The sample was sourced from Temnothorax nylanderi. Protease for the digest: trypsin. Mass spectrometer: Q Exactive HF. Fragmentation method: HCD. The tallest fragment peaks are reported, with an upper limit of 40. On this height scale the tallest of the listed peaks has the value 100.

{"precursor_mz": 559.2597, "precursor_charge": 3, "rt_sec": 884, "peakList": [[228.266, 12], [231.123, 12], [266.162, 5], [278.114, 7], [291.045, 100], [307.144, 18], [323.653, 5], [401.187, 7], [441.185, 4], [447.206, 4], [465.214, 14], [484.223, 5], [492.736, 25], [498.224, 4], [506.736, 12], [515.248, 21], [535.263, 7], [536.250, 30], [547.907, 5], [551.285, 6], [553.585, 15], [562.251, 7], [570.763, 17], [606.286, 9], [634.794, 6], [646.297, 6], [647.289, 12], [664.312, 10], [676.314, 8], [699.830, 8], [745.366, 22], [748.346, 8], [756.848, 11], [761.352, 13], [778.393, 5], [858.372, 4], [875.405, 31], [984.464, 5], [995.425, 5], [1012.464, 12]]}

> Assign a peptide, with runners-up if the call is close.
YNTRPENHQAGTC[Carbamidomethyl]K (0.99)

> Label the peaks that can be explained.
y2 = 307.144 | y4 = 465.214 | y5 = 536.250 | y6 = 664.312 | y7^2 = 401.187 | y12^2 = 699.830 | y13^2 = 756.848 | b2 = 278.114 | b4 = 535.263 | b6 = 761.352 | b7 = 875.405 | b8 = 1012.464 | b8^2 = 506.736 | b9^2 = 570.763 | b10^2 = 606.286 | b11^2 = 634.794 | y4-H2O = 447.206 | y6-H2O = 646.297 | y6-NH3 = 647.289 | y6-H2O^2 = 323.653 | y13-NH3^2 = 748.346 | b7-NH3 = 858.372 | b8-NH3 = 995.425 | b8-NH3^2 = 498.224 | b9-NH3^2 = 562.251 | b12-H2O^2 = 676.314 | a8 = 984.464 | prec-NH3^3 = 553.585

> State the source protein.
Glucose dehydrogenase [FAD, quinone]-like (LOC112464438, A0A6J1R302, Temnothorax curvispinosus), residues 594 to 607 (not unique: other genes encoding it, 1).

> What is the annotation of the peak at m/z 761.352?
You are looking at b6 at m/z 761.352, which corresponds to the first 6 residues (YNTRPE), charge 1+.

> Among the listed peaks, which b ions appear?
b2, b4, b6, b7, b8, b9, b10 and b11.